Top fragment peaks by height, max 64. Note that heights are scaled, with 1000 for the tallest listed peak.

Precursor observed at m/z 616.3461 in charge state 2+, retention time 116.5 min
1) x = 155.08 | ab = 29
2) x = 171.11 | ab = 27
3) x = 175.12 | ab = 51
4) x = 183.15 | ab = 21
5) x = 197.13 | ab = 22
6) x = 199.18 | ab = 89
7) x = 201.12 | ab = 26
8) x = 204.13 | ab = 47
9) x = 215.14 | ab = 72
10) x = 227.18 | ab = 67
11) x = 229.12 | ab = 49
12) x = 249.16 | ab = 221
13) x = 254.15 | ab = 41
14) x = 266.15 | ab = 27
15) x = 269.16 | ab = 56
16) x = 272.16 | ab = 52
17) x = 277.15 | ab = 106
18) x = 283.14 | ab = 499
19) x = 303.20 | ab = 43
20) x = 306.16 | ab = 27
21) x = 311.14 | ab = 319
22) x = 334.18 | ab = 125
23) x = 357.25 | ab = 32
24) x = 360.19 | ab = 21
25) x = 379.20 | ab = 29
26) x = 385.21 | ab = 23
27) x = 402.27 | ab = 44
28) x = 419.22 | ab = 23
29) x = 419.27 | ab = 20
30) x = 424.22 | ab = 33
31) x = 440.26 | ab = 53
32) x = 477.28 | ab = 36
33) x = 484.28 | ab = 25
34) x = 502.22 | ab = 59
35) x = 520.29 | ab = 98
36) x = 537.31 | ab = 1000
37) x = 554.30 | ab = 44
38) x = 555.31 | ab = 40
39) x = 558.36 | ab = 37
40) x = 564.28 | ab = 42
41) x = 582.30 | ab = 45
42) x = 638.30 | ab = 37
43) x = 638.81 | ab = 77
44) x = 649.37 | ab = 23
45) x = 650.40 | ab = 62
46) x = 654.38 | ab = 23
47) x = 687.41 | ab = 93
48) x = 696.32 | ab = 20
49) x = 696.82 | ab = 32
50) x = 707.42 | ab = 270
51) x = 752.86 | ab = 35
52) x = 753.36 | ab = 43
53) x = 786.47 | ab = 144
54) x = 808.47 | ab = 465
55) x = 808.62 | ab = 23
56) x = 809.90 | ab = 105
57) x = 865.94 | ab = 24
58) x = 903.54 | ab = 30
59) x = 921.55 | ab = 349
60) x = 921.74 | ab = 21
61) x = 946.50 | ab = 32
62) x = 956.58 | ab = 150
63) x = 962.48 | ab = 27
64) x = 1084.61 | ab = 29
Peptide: FYLTGIPPAPR
Conf.: near certain, 99%
Close rivals: nothing close
Mods: none; Calculated monoisotopic mass: 1230.6761 Da; Precursor mass error: +1.3 ppm; Backbone bonds with an ion: 8 of 10; Organism: Aquifex aeolicus; Observed mass: 1230.678 Da; Residues whose order the peaks leave open: P8-P10
Annotation:
1) x = 155.08 | ab = 29 | ion = unassigned
2) x = 171.11 | ab = 27 | ion = int. GI
3) x = 175.12 | ab = 51 | ion = y1
4) x = 183.15 | ab = 21 | ion = unassigned
5) x = 197.13 | ab = 22 | ion = int. LT-H2O
6) x = 199.18 | ab = 89 | ion = unassigned
7) x = 201.12 | ab = 26 | ion = unassigned
8) x = 204.13 | ab = 47 | ion = unassigned
9) x = 215.14 | ab = 72 | ion = int. LT
10) x = 227.18 | ab = 67 | ion = unassigned
11) x = 229.12 | ab = 49 | ion = unassigned
12) x = 249.16 | ab = 221 | ion = unassigned
13) x = 254.15 | ab = 41 | ion = int. LTG-H2O
14) x = 266.15 | ab = 27 | ion = int. PPA
15) x = 269.16 | ab = 56 | ion = y5++
16) x = 272.16 | ab = 52 | ion = int. LTG
17) x = 277.15 | ab = 106 | ion = unassigned
18) x = 283.14 | ab = 499 | ion = a2
19) x = 303.20 | ab = 43 | ion = unassigned
20) x = 306.16 | ab = 27 | ion = unassigned
21) x = 311.14 | ab = 319 | ion = b2
22) x = 334.18 | ab = 125 | ion = unassigned
23) x = 357.25 | ab = 32 | ion = unassigned
24) x = 360.19 | ab = 21 | ion = unassigned
25) x = 379.20 | ab = 29 | ion = unassigned
26) x = 385.21 | ab = 23 | ion = unassigned
27) x = 402.27 | ab = 44 | ion = unassigned
28) x = 419.22 | ab = 23 | ion = unassigned
29) x = 419.27 | ab = 20 | ion = unassigned
30) x = 424.22 | ab = 33 | ion = b3
31) x = 440.26 | ab = 53 | ion = y4
32) x = 477.28 | ab = 36 | ion = unassigned
33) x = 484.28 | ab = 25 | ion = unassigned
34) x = 502.22 | ab = 59 | ion = unassigned
35) x = 520.29 | ab = 98 | ion = y5-NH3
36) x = 537.31 | ab = 1000 | ion = y5
37) x = 554.30 | ab = 44 | ion = a5
38) x = 555.31 | ab = 40 | ion = unassigned
39) x = 558.36 | ab = 37 | ion = unassigned
40) x = 564.28 | ab = 42 | ion = b5-H2O
41) x = 582.30 | ab = 45 | ion = b5
42) x = 638.30 | ab = 37 | ion = unassigned
43) x = 638.81 | ab = 77 | ion = unassigned
44) x = 649.37 | ab = 23 | ion = unassigned
45) x = 650.40 | ab = 62 | ion = y6
46) x = 654.38 | ab = 23 | ion = unassigned
47) x = 687.41 | ab = 93 | ion = unassigned
48) x = 696.32 | ab = 20 | ion = unassigned
49) x = 696.82 | ab = 32 | ion = unassigned
50) x = 707.42 | ab = 270 | ion = y7
51) x = 752.86 | ab = 35 | ion = unassigned
52) x = 753.36 | ab = 43 | ion = unassigned
53) x = 786.47 | ab = 144 | ion = unassigned
54) x = 808.47 | ab = 465 | ion = y8
55) x = 808.62 | ab = 23 | ion = unassigned
56) x = 809.90 | ab = 105 | ion = unassigned
57) x = 865.94 | ab = 24 | ion = unassigned
58) x = 903.54 | ab = 30 | ion = y9-H2O
59) x = 921.55 | ab = 349 | ion = y9
60) x = 921.74 | ab = 21 | ion = unassigned
61) x = 946.50 | ab = 32 | ion = unassigned
62) x = 956.58 | ab = 150 | ion = unassigned
63) x = 962.48 | ab = 27 | ion = unassigned
64) x = 1084.61 | ab = 29 | ion = y10
Apparently also in the isolation window: LYGIVEGVVVGK (2+), giving 204.13: y2 | 277.15: b2 | 303.20: y3 | 334.18: b3 | 402.27: y4 | 558.36: y6 | 687.41: y7 | 786.47: y8 | 956.58: y10

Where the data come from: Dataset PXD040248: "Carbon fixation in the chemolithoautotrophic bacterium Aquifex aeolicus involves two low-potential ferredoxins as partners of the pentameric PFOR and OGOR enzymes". This sample is of Aquifex aeolicus origin. Conditions of this sample: strain: VF5; material: cells; medium: SME mineral medium with thiosulfate under H2/CO2; time: late exponential phase; extract: total protein extract (5% SDS), S-Trap digestion. Proteolysis was carried out with trypsin. Instrument = Q Exactive; fragmentation = HCD.